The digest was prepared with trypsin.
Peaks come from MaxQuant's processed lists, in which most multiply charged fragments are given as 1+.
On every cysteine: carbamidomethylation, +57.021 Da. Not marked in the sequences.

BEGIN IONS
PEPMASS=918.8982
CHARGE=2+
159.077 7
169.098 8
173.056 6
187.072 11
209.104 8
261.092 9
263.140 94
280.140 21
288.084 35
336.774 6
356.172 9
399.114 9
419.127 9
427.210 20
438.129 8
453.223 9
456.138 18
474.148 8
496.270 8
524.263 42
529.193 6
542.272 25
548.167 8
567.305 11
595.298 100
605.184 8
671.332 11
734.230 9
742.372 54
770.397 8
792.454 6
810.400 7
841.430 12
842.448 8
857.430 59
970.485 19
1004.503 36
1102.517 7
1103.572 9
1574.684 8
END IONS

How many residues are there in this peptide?
A total of 17 residues.

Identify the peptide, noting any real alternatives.
GEDGDMEVFPAFHAAPF (0.99)

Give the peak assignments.
* 595.298 = internal PAFHAA
* 263.140 = y2+
* 857.430 = y8+
* 524.263 = internal PAFHA
* 1004.503 = y9+
* 288.084 = internal DGD
* 542.272 = y5+
* 280.140 = internal HAA
* 427.210 = internal AFHA
* 456.138 = b5-H2O+
* 187.072 = b2+
* 419.127 = internal DGDM
* 453.223 = internal PAFH
* 734.230 = b7+
* 356.172 = internal AFH
* 1103.572 = y10+
* 474.148 = b5+
* 605.184 = b6+
* 159.077 = a2+

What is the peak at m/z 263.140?
At m/z 263.140 the ion is y2+, which denotes the last 2 residues (PF), charge 1+.

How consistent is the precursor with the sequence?
The theoretical m/z is 918.8985, which gives an error of -0.3 ppm.

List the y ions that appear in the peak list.
y2, y5, y8, y9 and y10.